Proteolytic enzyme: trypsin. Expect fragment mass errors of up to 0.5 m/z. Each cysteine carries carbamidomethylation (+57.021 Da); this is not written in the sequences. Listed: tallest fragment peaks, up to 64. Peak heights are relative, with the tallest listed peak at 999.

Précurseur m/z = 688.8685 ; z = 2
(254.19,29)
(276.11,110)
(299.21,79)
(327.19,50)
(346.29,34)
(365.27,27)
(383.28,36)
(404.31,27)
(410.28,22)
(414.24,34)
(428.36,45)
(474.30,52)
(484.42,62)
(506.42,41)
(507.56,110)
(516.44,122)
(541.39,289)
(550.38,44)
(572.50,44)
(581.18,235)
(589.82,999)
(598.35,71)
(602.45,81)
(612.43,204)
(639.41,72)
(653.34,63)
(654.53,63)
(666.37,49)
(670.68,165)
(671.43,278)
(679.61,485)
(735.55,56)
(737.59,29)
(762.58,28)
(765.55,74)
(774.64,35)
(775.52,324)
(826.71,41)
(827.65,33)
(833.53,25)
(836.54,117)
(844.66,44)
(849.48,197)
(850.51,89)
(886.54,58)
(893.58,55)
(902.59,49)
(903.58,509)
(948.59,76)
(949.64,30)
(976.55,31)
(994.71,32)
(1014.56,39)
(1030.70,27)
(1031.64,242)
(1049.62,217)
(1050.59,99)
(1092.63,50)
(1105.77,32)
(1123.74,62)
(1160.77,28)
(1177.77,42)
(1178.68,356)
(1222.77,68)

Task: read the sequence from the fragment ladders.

Precursor at m/z 688.8685 and 2+, hence neutral mass 1375.722 Da.

Take water plus a proton (19.018) as the start and read the y series from the C-terminus:
y? 254.19: +235.17 = an unread stretch
y? 383.28: +129.09 = E
y? 484.42: +101.14 = T
y? 541.39: +56.97 = G
y? 612.43: +71.04 = A
y? 775.52: +163.09 = Y
y? 903.58: +128.06 = K/Q
y? 1031.64: +128.06 = K/Q
y? 1178.68: +147.04 = F
The gap from the last y ion to the whole peptide (MH+) is 198.05, which corresponds to possibly P + T, or V + V

Here is the b series, read from the N-terminus and starting from a proton (1.007):
b? 346.29: +345.28 = an unread stretch
b? 474.30: +128.01 = K/Q
b? 602.45: +128.15 = K/Q
b? 765.55: +163.10 = Y
b? 836.54: +70.99 = A
b? 893.58: +57.04 = G
b? 994.71: +101.13 = T
b? 1123.74: +129.03 = E
b? 1222.77: +99.03 = V
Whole peptide (MH+, less water) minus the last b ion: 135.95 = an unread stretch

That gives <gap 198.05>F(K/Q)(K/Q)YAGTEV<gap 135.95>; these steps do not settle the rest.

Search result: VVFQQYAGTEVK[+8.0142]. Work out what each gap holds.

198.05: VV, 198.137 by calculation
135.95: K[+8.0142], 136.109 by calculation
Total: 1375.723 Da calculated, 1375.722 Da from the precursor.

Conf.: secure
Peaks accounted for:
254.19	y2
346.29	b3
365.27	y3-H2O
383.28	y3
474.30	b4
484.42	y4
507.56	y9-H2O(2+)
516.44	y9(2+)
541.39	y5
581.18	y10-H2O(2+)
589.82	y10(2+)
602.45	b5
612.43	y6
639.41	y11(2+)
679.61	p-H2O(2+)
765.55	b6
775.52	y7
836.54	b7
886.54	y8-NH3
893.58	b8
903.58	y8
976.55	b9-H2O
994.71	b9
1014.56	y9-NH3
1031.64	y9
1105.77	b10-H2O
1123.74	b10
1160.77	y10-H2O
1178.68	y10
1222.77	b11